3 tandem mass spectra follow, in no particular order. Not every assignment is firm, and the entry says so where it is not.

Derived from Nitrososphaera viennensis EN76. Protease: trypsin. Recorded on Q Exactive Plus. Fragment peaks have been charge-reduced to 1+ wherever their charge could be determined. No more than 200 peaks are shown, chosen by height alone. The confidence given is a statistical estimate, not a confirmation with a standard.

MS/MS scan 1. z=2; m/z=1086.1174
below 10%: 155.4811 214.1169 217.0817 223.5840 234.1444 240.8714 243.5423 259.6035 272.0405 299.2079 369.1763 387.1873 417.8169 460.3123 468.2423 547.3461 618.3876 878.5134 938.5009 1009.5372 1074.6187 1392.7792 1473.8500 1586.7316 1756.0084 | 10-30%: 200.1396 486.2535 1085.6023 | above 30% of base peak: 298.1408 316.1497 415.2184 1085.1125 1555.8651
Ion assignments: 234.14 (y(2) +SK), 460.31 (y(4) +LL), 547.35 (y(5) +S), 618.39 (y(6) +A), 1074.62 (y(10)), 1555.87 (y(15)), 217.08 (b(2) +DT), 316.15 (b(3) +V), 415.22 (b(4) +V), 486.25 (b(5) +A), 298.14 (b(3)-H2O), 468.24 (b(5)-H2O), 1085.11 (precursor(2+)), 200.14 (internal AK), 299.21 (internal VAK), 369.18 (internal PGDV)
Top hit: DTVVAKPGDVISQQLASLLSK as its M+2 isotope (confidence 99%)
Explained intensity: 85%
Cleavages seen: 10 of 20

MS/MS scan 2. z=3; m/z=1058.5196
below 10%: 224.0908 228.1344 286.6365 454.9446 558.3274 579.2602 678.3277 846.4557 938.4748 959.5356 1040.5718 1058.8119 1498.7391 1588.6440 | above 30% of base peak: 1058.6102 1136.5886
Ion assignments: 579.26 (y(5)), 678.33 (y(6) +V), 938.47 (y(8) +FI), 1136.59 (y(10) +PT), 228.13 (b(2) +LN), 558.33 (internal PTFIV)
Top hit: LNVDDNQGVAMRYDVYAIPTFIVFMN(-nh3)GK (confidence 35%)

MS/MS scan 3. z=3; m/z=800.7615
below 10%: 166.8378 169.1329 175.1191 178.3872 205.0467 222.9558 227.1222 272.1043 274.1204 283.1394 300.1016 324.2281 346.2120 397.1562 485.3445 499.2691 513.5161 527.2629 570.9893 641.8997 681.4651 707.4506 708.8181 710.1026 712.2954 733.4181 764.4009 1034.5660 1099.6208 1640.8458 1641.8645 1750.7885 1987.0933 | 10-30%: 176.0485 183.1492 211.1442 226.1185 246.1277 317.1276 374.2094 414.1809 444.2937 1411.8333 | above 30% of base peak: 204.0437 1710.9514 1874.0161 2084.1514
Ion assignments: 175.12 (y(1) +R), 444.29 (y(4) +GLV), 641.90 (y(12)(2+)), 1411.83 (y(13) +E), 1710.95 (y(16) +PSD), 1874.02 (y(17) +Y), 1987.09 (y(18) +L), 2084.15 (y(19) +P), 204.04 (b(1) +(carb)-C(cam)), 317.13 (b(2) +L), 414.18 (b(3) +P), 527.26 (b(4) +L), 176.05 (a(1)), 499.27 (a(4)), 183.15 (internal LP-CO), 211.14 (internal LP), 324.23 (internal LPL), 374.21 (internal PLY), 205.05 (b(1) iso1)
Top hit: (carb)-C(cam)LPLYPSDEGKGIIRVDGLVR (confidence 40%)